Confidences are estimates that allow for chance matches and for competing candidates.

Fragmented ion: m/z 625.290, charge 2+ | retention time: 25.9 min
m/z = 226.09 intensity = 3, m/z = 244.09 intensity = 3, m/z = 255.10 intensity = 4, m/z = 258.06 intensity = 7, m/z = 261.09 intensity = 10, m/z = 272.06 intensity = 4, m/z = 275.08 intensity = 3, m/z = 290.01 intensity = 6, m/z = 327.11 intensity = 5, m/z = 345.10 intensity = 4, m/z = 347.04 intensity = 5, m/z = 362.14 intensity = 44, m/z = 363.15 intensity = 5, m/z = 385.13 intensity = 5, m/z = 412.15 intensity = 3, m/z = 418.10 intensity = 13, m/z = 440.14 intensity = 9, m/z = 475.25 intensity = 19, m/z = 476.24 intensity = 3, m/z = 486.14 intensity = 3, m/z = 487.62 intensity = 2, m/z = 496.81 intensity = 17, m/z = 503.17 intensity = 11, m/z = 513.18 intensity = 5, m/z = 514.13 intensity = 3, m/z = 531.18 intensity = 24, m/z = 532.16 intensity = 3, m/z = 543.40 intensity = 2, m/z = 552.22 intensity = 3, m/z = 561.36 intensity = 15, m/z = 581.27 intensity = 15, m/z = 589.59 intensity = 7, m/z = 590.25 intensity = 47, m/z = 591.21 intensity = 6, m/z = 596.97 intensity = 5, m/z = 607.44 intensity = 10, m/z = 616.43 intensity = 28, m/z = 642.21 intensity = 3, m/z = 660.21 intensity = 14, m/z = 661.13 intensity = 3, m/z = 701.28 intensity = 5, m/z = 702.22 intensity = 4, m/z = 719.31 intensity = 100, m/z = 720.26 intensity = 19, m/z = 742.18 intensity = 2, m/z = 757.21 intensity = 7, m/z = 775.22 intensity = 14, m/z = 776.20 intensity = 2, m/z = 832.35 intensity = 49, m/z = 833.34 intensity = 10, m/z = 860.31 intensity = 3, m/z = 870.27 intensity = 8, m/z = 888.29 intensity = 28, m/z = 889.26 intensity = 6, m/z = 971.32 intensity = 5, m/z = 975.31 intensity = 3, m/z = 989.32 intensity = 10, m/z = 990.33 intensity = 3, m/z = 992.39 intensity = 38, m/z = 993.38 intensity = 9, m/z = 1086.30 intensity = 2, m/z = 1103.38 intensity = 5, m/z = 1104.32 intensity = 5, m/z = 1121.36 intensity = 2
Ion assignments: y2-NH3 (244.09), b3 (258.06), y2 (261.09), y3-NH3 (345.10), y3 (362.14), y3+i (363.15), b4 (418.10), y4 (475.25), y4+i (476.24), y8^2 (496.81), a5 (503.17), b5-H2O (513.18), b5 (531.18), b5+i (532.16), y9^2 (561.36), y5 (590.25), y5+i (591.21), p-H2O^2 (616.43), b6-H2O (642.21), b6 (660.21), b6+i (661.13), y6-H2O (701.28), y6 (719.31), y6+i (720.26), b7-H2O (757.21), b7 (775.22), b7+i (776.20), y7 (832.35), y7+i (833.34), a8 (860.31), b8-H2O (870.27), b8 (888.29), b8+i (889.26), b9-H2O (971.32), y8-NH3 (975.31), b9 (989.32), b9+i (990.33), y8 (992.39), y8+i (993.38), b10-NH3 (1086.30), b10 (1103.38), y9 (1121.36)
First choice: AGEC[Carbamidomethyl]IEDITNK, probability 0.99
Mods: carbamidomethylation on C4; Molecular formula: C50H84N14O21S; Calculated mass: 1248.5656 Da; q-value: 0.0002; Observed mass: 1248.565 Da

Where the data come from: Experimental condition: run type: standard; material: synthetic tryptic peptide pool. The instrument was Orbitrap Fusion ETD, and the fragmentation method was CID. Fragment masses are of low resolution, good to about 0.5 m/z. The sample consists of synthetic peptides.